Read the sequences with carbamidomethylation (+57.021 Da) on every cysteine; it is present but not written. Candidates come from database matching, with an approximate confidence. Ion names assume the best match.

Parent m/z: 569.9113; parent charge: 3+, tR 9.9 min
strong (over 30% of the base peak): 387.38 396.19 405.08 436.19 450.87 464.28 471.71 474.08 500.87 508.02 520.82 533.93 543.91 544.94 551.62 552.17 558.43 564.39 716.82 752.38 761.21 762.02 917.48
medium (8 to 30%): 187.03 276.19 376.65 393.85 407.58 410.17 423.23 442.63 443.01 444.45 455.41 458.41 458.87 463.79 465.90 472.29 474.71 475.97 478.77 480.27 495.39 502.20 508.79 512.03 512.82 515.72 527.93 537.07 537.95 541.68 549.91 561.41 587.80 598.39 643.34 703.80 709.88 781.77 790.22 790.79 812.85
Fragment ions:
* 276.19 = y2
* 405.08 = y3
* 533.93 = y4
* 396.19 = y6^2+
* 703.80 = y12^2+
* 761.21 = y13^2+
* 508.02 = y13^3+
* 187.03 = b2
* 587.80 = b11^2+
* 716.82 = b13^2+
* 643.34 = b12-H2O^2+
Potential peptides:
  GEDGKEEGDEKEEEK (99%)
Modified residues: none
Chemical formula: C67H106N18O34
Error: +0.1 ppm
Bond coverage: 6 of 14
Source protein: High mobility group nucleosome-binding domain-containing protein 5 (Hmgn5, Q9JL35)
Taxon: Mus musculus
Neutral mass: 1706.712 Da
Order not shown by the fragments: G1-E2, G4-D9, E10-K11, E14-K15

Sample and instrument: This one is from Mus musculus. Protein cleavage by trypsin. Fragmentation: HCD; instrument: Orbitrap Eclipse. Fragment m/z values are accurate only to about 0.5.